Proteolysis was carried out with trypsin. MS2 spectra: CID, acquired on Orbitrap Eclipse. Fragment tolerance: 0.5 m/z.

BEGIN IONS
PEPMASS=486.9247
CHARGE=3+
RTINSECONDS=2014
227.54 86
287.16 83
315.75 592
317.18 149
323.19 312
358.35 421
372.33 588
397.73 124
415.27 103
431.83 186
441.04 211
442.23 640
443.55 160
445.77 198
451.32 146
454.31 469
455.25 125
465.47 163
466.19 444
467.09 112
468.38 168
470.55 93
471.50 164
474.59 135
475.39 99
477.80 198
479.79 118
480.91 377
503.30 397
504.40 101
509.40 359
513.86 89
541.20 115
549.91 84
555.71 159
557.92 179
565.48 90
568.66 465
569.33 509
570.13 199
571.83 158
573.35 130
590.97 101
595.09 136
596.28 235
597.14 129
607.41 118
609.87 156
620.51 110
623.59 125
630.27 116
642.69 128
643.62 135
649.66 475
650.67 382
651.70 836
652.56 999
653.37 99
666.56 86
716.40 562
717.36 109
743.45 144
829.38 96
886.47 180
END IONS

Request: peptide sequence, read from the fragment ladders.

The uncharged mass of the precursor at m/z 486.9247 (3+) is 1457.752 Da.

The y series is read from the C-terminus and starts from water plus a proton (19.018):
y 317.18: +298.16 = a gap, left open
y 454.31: +137.13 = H
y 569.33: +115.02 = D
y 716.40: +147.07 = F
y 829.38: +112.98 = L/I
y 886.47: +57.09 = G
Step from the last y ion to MH+: 572.29 = perhaps H + M, after taking off the terminal +304.21 (order unknown)

From a start of one proton (1.007), the b ions read from the N-terminal end:
b1 442.23: +441.22 = H with the terminal +304.21
b2 573.35: +131.12 = M
b4 743.45: +170.10 = perhaps A + V, or G + L/I (order unknown)

Combined: [TMTpro]-HMGLFDH[gap 298.16]. These steps give only the mass of each gap. Read L as L or I.

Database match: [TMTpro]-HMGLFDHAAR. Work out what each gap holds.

298.16 = AAR (calculated 298.175)
The whole peptide comes to 1457.752 Da, against 1457.752 measured.

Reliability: 99%
What each peak is: 287.16 [b2^2], 315.75 [b3^2], 317.18 [y3], 372.33 [b4^2], 415.27 [y7^2], 442.23 [b1], 445.77 [b5^2], 454.31 [y4], 455.25 [y4+i], 480.91 [p-18^3], 503.30 [b6^2], 509.40 [y9^2], 569.33 [y5], 571.83 [b7^2], 573.35 [b2], 607.41 [b8^2], 716.40 [y6], 717.36 [y6+i], 743.45 [b4], 829.38 [y7], 886.47 [y8]